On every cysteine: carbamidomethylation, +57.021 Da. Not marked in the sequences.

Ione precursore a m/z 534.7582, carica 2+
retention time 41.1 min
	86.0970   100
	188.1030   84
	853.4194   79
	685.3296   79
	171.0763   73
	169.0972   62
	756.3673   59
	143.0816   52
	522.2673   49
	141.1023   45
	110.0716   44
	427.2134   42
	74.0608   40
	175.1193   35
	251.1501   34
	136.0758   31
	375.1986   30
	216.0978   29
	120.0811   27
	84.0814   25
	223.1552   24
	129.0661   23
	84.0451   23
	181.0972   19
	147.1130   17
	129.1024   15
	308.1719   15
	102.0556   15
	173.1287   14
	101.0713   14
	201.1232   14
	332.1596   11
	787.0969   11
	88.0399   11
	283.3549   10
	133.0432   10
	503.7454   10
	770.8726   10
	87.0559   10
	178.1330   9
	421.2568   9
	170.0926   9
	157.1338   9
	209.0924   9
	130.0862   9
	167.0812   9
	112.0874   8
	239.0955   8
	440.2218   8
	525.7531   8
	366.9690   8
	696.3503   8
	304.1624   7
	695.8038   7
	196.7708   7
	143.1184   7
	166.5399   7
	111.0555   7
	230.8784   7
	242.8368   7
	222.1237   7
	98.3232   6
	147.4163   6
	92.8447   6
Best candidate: NTPAYFAER, probability 99%
Modified residues: none
Elemental formula: C48H69N13O15
Theoretical neutral mass: 1067.5036 Da
Error: -1.6 ppm
Bond coverage: 7 of 8
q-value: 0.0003
Measured neutral mass: 1067.502 Da
Ions assigned: y1 175.1193 | y2 304.1624 | y3 375.1986 | y4 522.2673 | y5 685.3296 | y6 756.3673 | y7 853.4194 | y7²⁺ 427.2134 | b2 216.0978 | a1 87.0559 | a2 188.1030 | p-H2O²⁺ 525.7531 | int. PAY 332.1596 | imm(T) 74.0608 | imm(E-H2O) 84.0451 | imm(E) 102.0556 | imm(R-NH3) 112.0874 | imm(F) 120.0811 | imm(Y) 136.0758

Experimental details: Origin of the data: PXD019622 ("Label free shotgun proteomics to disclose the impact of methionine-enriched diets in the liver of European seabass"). Material from Dicentrarchus labrax was analysed. Experimental condition: material: liver; time: 85 days of feeding. Protein digestion was performed with trypsin. Acquisition was done on Q Exactive.